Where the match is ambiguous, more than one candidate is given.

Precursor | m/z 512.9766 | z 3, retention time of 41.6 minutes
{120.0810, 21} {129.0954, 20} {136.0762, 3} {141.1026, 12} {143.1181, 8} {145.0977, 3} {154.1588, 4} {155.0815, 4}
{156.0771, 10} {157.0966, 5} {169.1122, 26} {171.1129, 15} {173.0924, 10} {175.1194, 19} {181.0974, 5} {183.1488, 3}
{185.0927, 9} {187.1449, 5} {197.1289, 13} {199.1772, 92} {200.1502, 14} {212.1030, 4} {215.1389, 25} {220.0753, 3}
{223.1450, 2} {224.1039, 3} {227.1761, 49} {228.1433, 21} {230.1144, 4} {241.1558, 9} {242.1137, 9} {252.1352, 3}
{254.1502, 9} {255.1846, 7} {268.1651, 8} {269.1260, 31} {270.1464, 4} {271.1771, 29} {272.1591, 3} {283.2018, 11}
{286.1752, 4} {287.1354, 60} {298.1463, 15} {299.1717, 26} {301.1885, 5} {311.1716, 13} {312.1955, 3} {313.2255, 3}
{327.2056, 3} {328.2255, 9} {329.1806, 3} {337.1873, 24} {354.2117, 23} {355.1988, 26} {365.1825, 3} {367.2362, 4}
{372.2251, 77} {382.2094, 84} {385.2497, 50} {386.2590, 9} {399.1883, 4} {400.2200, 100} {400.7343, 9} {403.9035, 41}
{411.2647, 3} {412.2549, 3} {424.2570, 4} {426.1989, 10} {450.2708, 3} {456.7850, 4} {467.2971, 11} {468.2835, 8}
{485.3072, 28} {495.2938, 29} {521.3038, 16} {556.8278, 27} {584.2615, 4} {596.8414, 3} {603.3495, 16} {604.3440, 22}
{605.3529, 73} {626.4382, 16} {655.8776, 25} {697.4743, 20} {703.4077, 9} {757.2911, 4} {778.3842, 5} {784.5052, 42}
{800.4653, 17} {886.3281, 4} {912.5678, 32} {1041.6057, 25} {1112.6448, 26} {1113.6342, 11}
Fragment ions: y1 +R (175.1194), y5 (626.4382), y6 +A (697.4743), y7 +S (784.5052), y8 +Q (912.5678), y8^2 (456.7850), y9 +E (1041.6057), y9^2 (521.3038), y10 +A (1112.6448), y10^2 (556.8278), y11^2 +P (605.3529), y11^3 (403.9035), y12^2 +T (655.8776), b2 +LL (227.1761), b3 +T (328.2255), y2-17 (271.1771), y11-17^2 (596.8414), y13-18^2 (703.4077), a2 (199.1772), int(TPA-18) (252.1352), int(SAI-18) (254.1502), int(QSA-18) (269.1260), int(TPA) (270.1464), int(SAI) (272.1591), int(QSA) (287.1354), int(LTP) (312.1955), int(AIK) (313.2255), int(TPAE) (399.1883), int(QSAI) (400.2200), int(PAEQ) (426.1989)
Candidate: LLTPAEQSAIKPLR, probability 0.99
Molecular formula: C69H121N19O20; Calculated mass: 1535.9035 Da; Mass error: +2.9 ppm; Bonds covered: 9 of 13; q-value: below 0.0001; Protein's organism: Brucella abortus; Measured neutral mass: 1535.908 Da; Order taken from the database: I10-L13

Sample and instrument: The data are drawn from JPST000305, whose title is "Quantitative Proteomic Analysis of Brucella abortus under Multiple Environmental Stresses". The sample comes from Brucella abortus. Experimental condition: strain: 104-M; material: cells. Digest: trypsin. Instrument = Q Exactive.